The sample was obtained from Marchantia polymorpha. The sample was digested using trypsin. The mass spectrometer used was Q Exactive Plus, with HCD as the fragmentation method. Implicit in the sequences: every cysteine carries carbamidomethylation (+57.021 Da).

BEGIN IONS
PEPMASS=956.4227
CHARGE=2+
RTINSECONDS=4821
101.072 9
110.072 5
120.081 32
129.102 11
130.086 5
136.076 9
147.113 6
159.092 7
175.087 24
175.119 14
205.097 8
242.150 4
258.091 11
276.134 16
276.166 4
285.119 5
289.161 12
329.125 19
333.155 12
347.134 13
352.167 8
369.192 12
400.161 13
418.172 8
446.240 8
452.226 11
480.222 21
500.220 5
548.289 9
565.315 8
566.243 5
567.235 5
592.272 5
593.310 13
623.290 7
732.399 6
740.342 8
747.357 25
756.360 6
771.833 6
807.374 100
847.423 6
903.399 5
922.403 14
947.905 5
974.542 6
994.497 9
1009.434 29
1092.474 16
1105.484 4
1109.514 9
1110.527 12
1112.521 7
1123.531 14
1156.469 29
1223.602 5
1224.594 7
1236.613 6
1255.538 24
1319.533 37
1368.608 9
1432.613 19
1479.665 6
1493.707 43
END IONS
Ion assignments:
- 101.072: imm Q
- 120.081: imm F
- 136.076: imm Y
- 175.119: y1
- 205.097: b2
- 242.150: int. QL
- 276.134: int. FQ
- 289.161: y3
- 333.155: int. GFQ
- 352.167: b3
- 446.240: int. GFQL
- 452.226: y4
- 480.222: b4
- 565.315: a5
- 593.310: b5
- 623.290: y6
- 771.833: y14-H2O(2+)
- 807.374: y8
- 903.399: b7
- 922.403: y9
- 947.905: p-NH3(2+)
- 1009.434: y10
- 1092.474: y11-CH4SO
- 1156.469: y11
- 1255.538: y12-CH4SO
- 1319.533: y12
- 1432.613: y13
Proposed peptides: {"FGFQLYM(+15.99)SDPSGNYGGR": 0.99}
PTMs: oxidation on M7 | Formula: C85H118N22O27S | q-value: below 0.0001 | Measured neutral mass: 1910.831 Da | Order not fixed by the main ion series: F1-G2, P10-S11, G12-N13